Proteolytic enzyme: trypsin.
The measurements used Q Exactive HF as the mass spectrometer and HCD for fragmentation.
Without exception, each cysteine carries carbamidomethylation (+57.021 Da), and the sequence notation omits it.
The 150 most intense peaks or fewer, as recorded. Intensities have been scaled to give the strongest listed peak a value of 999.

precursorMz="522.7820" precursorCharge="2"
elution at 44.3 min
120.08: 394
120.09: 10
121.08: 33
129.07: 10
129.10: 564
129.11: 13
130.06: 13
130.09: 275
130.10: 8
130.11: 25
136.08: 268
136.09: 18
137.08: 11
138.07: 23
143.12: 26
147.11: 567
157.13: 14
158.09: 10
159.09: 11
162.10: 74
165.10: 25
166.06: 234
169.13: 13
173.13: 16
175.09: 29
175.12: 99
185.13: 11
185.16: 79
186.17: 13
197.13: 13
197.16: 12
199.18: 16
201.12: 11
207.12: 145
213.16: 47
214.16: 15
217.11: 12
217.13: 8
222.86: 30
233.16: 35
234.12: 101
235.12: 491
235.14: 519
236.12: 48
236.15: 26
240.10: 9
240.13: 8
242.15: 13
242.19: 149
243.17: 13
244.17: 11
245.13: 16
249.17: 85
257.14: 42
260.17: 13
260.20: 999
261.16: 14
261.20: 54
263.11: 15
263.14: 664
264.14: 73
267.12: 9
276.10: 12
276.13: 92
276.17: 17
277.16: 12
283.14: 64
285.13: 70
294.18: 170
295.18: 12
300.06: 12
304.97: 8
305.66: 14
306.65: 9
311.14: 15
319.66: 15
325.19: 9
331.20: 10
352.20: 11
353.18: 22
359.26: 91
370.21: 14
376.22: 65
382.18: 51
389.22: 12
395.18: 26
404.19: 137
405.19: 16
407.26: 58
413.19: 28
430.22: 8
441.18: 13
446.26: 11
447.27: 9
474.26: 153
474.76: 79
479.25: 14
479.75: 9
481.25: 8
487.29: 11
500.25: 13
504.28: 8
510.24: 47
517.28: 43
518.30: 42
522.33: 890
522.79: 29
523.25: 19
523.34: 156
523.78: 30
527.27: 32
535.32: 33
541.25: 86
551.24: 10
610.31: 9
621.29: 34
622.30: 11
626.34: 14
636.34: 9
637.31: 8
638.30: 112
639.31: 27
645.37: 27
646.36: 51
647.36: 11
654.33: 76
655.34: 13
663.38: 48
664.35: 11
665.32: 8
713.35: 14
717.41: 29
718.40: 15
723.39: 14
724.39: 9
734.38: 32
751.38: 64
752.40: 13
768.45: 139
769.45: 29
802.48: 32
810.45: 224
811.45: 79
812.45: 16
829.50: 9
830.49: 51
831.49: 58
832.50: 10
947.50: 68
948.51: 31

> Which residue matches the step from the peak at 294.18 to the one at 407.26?
The residue matching the gap of 113.08 is leucine or isoleucine (L/I), residue mass 113.08.

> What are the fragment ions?
imm. F at 120.08; imm. F iso1 at 121.08; y1-H2O at 129.10; y1-NH3 at 130.09; y1 at 147.11; a2 at 207.12; b2-H2O at 217.11; b2 at 235.12; b2 iso1 at 236.12; y2-H2O at 276.17; y2 at 294.18; y2 iso1 at 295.18; b5-NH3 2+ at 311.14; b5 2+ at 319.66; int(QQL) at 370.21; b3 at 382.18; int(QLF) at 389.22; int(FQQ) at 404.19; int(FQQ) iso1 at 405.19; y3 at 407.26; int(HFQ) at 413.19; y7 2+ at 474.26; y7 2+ iso1 at 474.76; b4 at 510.24; y4-NH3 at 518.30; y4 at 535.32; int(HFQQ) at 541.25; a5 at 610.31; b5 at 638.30; b5 iso1 at 639.31; y5 at 663.38; a6 at 723.39; a6 iso1 at 724.39; b6 at 751.38; y6 at 810.45; y6 iso1 at 811.45; y6 iso2 at 812.45; y7 at 947.50; y7 iso1 at 948.51

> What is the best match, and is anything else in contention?
PHFQQLFK
Posterior probability: 0.99

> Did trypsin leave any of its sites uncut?
No missed cleavages.

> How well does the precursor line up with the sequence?
The deviation from the calculated m/z of 522.7849 is -5.6 ppm.